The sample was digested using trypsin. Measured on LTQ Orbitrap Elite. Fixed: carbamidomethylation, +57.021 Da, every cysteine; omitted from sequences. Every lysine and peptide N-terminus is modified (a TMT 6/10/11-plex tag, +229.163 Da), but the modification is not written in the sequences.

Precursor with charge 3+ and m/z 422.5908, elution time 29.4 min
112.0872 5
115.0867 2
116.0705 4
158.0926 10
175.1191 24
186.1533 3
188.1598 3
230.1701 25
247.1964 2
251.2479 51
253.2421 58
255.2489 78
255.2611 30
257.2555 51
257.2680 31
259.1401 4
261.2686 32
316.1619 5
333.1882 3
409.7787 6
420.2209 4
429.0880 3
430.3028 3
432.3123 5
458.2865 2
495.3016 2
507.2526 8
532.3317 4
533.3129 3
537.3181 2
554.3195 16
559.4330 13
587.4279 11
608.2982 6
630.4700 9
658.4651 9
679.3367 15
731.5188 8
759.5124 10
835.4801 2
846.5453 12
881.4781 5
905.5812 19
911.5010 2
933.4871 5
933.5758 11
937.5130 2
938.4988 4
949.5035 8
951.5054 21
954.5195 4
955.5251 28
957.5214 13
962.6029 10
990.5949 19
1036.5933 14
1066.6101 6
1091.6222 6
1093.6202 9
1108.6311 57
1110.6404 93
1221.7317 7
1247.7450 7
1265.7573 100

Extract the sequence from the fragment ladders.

Given a precursor m/z of 422.5908 and a charge of 3+, the neutral mass equals 1264.751 Da.

The y-ion series, read from the C-terminus, with a start of 19.018 (water plus a proton):
y1 175.1191: +156.1013 = R
y3 333.1882: +158.0691 = a gap that fits A + S, or G + T (order open)
y4 420.2209: +87.0327 = S
y5 507.2526: +87.0317 = S
y6 608.2982: +101.0456 = T
y7 679.3367: +71.0385 = A
Remaining mass between the last y ion and MH+: 586.42 = K(+229.16) with the terminal +229.16

b series (read from the N-terminus; start 1.007, a proton):
b1 587.4279: +586.4206 = K(+229.16) with the terminal +229.16
b2 658.4651: +71.0372 = A
b3 759.5124: +101.0473 = T
b4 846.5453: +87.0329 = S
b5 933.5758: +87.0305 = S
b6 990.5949: +57.0191 = G
Mass difference, last b ion to MH+ minus H2O: 257.15 = a gap that fits R + T (order open)

From b 990.5949, y 175.1191 and the neutral mass: 101.05 = T

It matches KATSSGTR, which is 1264.750 Da by calculation.

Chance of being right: 99%
Peak labels: imm(R-NH3) (112.0872); y1-NH3 (158.0926); y1 (175.1191); tag ion (230.1701); y2-NH3 (259.1401); y3-NH3 (316.1619); y3 (333.1882); y4 (420.2209); b5-H2O(2+) (458.2865); y5 (507.2526); b7-H2O(2+) (537.3181); a1 (559.4330); b1 (587.4279); y6 (608.2982); a2 (630.4700); b2 (658.4651); y7 (679.3367); a3 (731.5188); b3 (759.5124); b4 (846.5453); a5 (905.5812); b5 (933.5758); a6 (962.6029); b6 (990.5949); prec (1265.7573)